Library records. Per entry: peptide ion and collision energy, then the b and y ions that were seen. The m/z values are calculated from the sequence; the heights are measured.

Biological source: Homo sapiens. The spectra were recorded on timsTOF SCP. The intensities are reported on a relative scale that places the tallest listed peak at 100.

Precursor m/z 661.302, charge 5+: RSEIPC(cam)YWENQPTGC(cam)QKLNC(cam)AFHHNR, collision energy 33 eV
<pre>
1) mz 486.267 abund 100 = b4
2) mz 546.750 abund 65 = b8^2
3) mz 282.143 abund 61 = y4^2
4) mz 373.183 abund 58 = b3
5) mz 426.221 abund 52 = y3
6) mz 871.902 abund 44 = y14^2
7) mz 648.823 abund 43 = y10^2
8) mz 292.164 abund 42 = b5^2
9) mz 563.280 abund 42 = y4
10) mz 781.385 abund 42 = y6
11) mz 920.428 abund 42 = y15^2
12) mz 743.350 abund 34 = b6
13) mz 289.162 abund 31 = y2
14) mz 710.348 abund 29 = y5
15) mz 528.233 abund 28 = y8^2
16) mz 583.320 abund 27 = b5
17) mz 906.414 abund 27 = b7
18) mz 668.293 abund 23 = b10^2
19) mz 984.457 abund 22 = y16^2
20) mz 1041.479 abund 17 = y17^2
21) mz 584.775 abund 16 = y9^2
22) mz 1055.459 abund 6 = y8
23) mz 355.678 abund 5 = y5^2
24) mz 941.416 abund 5 = y7
25) mz 1092.493 abund 5 = b8
</pre>

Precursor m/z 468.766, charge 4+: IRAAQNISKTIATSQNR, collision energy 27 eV
<pre>
1) mz 270.666 abund 100 = b5^2
2) mz 384.230 abund 75 = b7^2
3) mz 676.337 abund 65 = y6
4) mz 605.300 abund 64 = y5
5) mz 542.317 abund 61 = b10^2
6) mz 417.220 abund 56 = y3
7) mz 504.252 abund 54 = y4
8) mz 289.162 abund 51 = y2
9) mz 854.484 abund 50 = b8
10) mz 540.325 abund 49 = b5
11) mz 412.267 abund 48 = b4
12) mz 890.469 abund 42 = y8
13) mz 789.421 abund 40 = y7
14) mz 654.368 abund 28 = b6
15) mz 270.192 abund 22 = b2
</pre>

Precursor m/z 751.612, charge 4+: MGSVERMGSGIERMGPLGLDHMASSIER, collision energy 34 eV
<pre>
1) mz 465.727 abund 100 = y8^2
2) mz 523.240 abund 92 = y9^2
3) mz 591.310 abund 82 = y5
4) mz 1037.498 abund 70 = b20^2
5) mz 417.246 abund 65 = y3
6) mz 741.872 abund 65 = y14^2
7) mz 504.278 abund 44 = y4
8) mz 793.387 abund 44 = y7
9) mz 660.313 abund 40 = b6
10) mz 807.392 abund 40 = y15^2
11) mz 930.446 abund 39 = y8
12) mz 1045.473 abund 27 = y9
13) mz 579.782 abund 21 = y10^2
14) mz 662.347 abund 20 = y6
15) mz 791.354 abund 9 = b7
</pre>

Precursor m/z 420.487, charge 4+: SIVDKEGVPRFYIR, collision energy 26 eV
<pre>
1) mz 632.862 abund 100 = y10^2
2) mz 690.375 abund 92 = y11^2
3) mz 504.293 abund 91 = y8^2
4) mz 426.248 abund 86 = y6^2
5) mz 568.814 abund 71 = y9^2
6) mz 598.335 abund 36 = y4
7) mz 451.266 abund 33 = y3
8) mz 950.557 abund 30 = y7
</pre>

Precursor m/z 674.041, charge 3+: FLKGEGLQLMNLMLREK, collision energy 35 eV
<pre>
1) mz 787.923 abund 100 = y13^2
2) mz 395.236 abund 95 = y6^2
3) mz 632.340 abund 84 = b6
4) mz 638.349 abund 75 = y10^2
5) mz 1034.549 abund 73 = y8
6) mz 794.933 abund 71 = b14^2
7) mz 575.319 abund 67 = b5
8) mz 873.483 abund 63 = b8
9) mz 676.381 abund 61 = y5
10) mz 745.424 abund 61 = b7
11) mz 545.341 abund 57 = y4
12) mz 789.465 abund 27 = y6
13) mz 903.508 abund 27 = y7
</pre>

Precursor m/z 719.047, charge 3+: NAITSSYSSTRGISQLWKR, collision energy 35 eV
<pre>
1) mz 928.984 abund 100 = y16^2
2) mz 878.460 abund 90 = y15^2
3) mz 985.526 abund 86 = y17^2
4) mz 709.897 abund 84 = y12^2
5) mz 572.341 abund 81 = y9^2
6) mz 299.171 abund 73 = b3
7) mz 666.381 abund 70 = y11^2
8) mz 791.428 abund 59 = y13^2
9) mz 400.219 abund 58 = b4
10) mz 834.944 abund 52 = y14^2
11) mz 602.377 abund 50 = y4
12) mz 987.573 abund 36 = y8
13) mz 730.436 abund 32 = y5
</pre>

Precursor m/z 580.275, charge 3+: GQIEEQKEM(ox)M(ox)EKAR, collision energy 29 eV
<pre>
1) mz 527.755 abund 100 = y8^2
2) mz 720.827 abund 73 = y11^2
3) mz 797.364 abund 64 = y6
4) mz 374.251 abund 63 = y3
5) mz 428.214 abund 55 = b4
6) mz 656.305 abund 50 = y10^2
7) mz 246.156 abund 47 = y2
8) mz 503.294 abund 42 = y4
9) mz 591.784 abund 31 = y9^2
10) mz 777.369 abund 30 = y12^2
11) mz 650.329 abund 20 = y5
12) mz 747.334 abund 19 = b12^2
13) mz 926.407 abund 8 = y7
</pre>